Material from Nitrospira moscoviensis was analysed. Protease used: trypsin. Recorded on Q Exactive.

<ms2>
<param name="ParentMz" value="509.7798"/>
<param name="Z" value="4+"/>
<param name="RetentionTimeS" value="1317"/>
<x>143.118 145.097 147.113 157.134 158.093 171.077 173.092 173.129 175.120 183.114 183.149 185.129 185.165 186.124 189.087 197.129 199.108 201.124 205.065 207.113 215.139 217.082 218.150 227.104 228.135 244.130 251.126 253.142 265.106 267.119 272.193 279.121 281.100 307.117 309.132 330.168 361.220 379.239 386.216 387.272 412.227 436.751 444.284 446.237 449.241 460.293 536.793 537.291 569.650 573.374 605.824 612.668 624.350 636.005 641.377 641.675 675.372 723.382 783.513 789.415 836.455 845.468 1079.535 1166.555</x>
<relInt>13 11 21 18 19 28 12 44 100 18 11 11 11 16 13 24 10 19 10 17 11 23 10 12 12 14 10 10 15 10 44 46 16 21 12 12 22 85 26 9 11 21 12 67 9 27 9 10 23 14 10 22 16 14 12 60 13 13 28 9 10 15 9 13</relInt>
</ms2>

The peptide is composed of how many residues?
It has 17 residues.

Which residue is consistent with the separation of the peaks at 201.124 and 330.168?
The peaks are 129.044 apart, matching glutamate (E) with residue mass 129.043.

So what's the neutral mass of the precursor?
It is 2035.090 Da, since (m/z − 1.00728) × 4 gives that value.

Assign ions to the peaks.
y1-NH3+ 158.093; a2+ 173.129; y1+ 175.120; b2-H2O+ 183.114; b2+ 201.124; y4++ 272.193; b3+ 330.168; y6++ 379.239; y3+ 387.272; y7++ 436.751; y9++ 536.793; y9++ isotope 537.291; y14+++ 569.650; y15+++ 612.668; y5-NH3+ 641.377; y16+++ 641.675

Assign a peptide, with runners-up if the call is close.
LSELVREHAEDVDRLVR, probability 99%

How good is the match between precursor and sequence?
Calculated m/z: 509.7775; error: +4.4 ppm.

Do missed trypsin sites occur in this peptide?
2 (after R6 and R14).

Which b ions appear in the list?
b2 and b3.

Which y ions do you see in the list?
y1, y3, y4, y6, y7, y9, y14, y15 and y16.